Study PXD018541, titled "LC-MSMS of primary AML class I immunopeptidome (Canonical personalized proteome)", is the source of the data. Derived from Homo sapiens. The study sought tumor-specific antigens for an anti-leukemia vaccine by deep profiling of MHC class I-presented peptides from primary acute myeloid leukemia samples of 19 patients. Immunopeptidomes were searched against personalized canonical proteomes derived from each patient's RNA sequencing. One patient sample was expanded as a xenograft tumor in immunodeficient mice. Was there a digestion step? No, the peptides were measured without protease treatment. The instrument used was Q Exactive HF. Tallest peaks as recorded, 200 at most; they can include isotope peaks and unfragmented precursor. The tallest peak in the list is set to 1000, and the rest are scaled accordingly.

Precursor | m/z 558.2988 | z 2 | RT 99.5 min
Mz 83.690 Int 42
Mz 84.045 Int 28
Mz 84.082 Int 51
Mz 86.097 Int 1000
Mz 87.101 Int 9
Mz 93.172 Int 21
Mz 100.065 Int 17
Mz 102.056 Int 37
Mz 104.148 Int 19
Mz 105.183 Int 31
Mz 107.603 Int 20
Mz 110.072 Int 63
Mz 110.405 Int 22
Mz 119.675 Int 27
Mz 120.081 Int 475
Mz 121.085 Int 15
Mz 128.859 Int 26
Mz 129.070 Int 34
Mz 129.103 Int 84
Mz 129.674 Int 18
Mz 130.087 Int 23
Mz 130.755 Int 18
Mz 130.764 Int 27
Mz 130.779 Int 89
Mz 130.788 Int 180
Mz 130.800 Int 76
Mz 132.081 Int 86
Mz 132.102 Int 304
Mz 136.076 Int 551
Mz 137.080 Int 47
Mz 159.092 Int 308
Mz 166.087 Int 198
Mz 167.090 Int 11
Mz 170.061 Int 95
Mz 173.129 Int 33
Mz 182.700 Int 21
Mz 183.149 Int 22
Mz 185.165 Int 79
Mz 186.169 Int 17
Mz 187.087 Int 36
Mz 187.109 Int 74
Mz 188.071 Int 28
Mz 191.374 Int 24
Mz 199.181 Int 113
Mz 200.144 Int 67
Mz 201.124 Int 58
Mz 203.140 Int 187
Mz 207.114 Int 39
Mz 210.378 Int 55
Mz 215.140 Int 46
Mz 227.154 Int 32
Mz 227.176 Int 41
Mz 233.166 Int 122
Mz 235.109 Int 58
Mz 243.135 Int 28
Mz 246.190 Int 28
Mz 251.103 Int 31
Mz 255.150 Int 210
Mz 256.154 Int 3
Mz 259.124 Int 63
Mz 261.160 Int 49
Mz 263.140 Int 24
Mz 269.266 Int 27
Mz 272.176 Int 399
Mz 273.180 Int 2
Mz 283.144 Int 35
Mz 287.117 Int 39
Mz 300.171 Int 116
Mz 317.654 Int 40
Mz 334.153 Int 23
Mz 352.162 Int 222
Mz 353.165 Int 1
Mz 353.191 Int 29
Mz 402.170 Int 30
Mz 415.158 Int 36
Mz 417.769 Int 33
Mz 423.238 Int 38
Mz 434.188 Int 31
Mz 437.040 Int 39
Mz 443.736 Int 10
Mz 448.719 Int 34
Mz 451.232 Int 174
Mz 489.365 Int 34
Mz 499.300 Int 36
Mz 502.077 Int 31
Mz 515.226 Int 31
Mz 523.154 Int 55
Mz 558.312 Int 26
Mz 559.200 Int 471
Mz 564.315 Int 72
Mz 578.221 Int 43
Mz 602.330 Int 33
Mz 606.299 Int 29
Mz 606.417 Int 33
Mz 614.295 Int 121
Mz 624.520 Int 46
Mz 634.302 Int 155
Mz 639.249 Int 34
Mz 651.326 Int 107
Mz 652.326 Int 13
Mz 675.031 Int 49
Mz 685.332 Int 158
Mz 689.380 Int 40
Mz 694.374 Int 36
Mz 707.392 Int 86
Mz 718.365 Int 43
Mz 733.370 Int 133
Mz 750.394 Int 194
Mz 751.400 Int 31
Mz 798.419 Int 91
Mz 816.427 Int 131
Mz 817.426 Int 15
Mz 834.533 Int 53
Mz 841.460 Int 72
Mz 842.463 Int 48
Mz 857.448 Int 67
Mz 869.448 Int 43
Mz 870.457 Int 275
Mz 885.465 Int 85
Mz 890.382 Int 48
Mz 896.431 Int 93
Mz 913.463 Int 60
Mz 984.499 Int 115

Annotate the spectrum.
132.102 = y1, 203.140 = y2, 602.330 = y5, 816.427 = y7, 300.171 = b2, 651.326 = b5, 750.394 = b6, 913.463 = b7, 984.499 = b8, 798.419 = y7-H2O, 272.176 = a2, 885.465 = a7, 352.162 = int. VDH, 451.232 = int. VDHV, 515.226 = int. DHVY, 86.097 = imm L/I, 110.072 = imm H, 136.076 = imm Y, 159.092 = imm W, 87.101 = imm L/I 13C, 137.080 = imm Y 13C, 273.180 = a2 13C, 353.165 = int. VDH 13C, 652.326 = b5 13C, 751.400 = b6 13C, 817.426 = y7 13C

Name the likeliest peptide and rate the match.
WLVDHVYAI, firm

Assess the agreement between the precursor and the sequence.
Calc. m/z 558.2978, error +1.7 ppm.

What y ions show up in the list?
y1, y2, y5 and y7.

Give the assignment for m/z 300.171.
The ion observed at m/z 300.171 is b2. It represents the first 2 residues (WL), charge 1+.

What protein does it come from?
Serine/threonine-protein phosphatase 2A 65 kDa regulatory subunit A alpha isoform (PPP2R1A, P30153), residues 450 to 458 (not unique: other genes encoding it, 1).